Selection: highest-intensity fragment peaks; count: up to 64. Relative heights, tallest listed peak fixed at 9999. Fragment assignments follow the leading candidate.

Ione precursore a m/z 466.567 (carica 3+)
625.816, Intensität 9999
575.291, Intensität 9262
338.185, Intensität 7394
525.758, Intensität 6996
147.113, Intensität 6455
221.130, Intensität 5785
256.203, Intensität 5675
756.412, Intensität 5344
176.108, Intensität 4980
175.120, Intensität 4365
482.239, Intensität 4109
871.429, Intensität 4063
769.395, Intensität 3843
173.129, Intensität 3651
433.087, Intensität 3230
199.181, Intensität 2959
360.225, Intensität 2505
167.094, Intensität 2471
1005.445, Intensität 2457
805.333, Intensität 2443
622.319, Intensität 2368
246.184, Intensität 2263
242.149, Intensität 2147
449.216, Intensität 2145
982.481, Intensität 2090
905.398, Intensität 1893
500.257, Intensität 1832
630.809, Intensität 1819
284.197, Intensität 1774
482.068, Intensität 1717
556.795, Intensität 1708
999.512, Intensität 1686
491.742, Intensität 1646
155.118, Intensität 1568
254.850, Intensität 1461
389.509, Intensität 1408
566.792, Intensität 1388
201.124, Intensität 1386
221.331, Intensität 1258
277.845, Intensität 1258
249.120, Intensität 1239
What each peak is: 147.113: y1+ +K, 246.184: y2+ +V, 360.225: y3+ +N, 622.319: y5+ +FD, 769.395: y6+ +F, 482.239: y7++ +H(cam), 525.758: y8++ +S, 575.291: y9++ +V, 625.816: y10++ +T, 249.120: b2+ +FT, 221.130: a2+, 173.129: int(TV-CO), 201.124: int(TV)
First choice: FTVSH(cam)FFDNVK (90%)
Molecular formula: C66H92N16O18 | Explained intensity: 45% | Precursor neutral mass: 1396.679 Da

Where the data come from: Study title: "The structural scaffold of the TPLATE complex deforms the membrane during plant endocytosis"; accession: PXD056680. Organism(s): Arabidopsis thaliana. Proteins were cut into peptides with trypsin.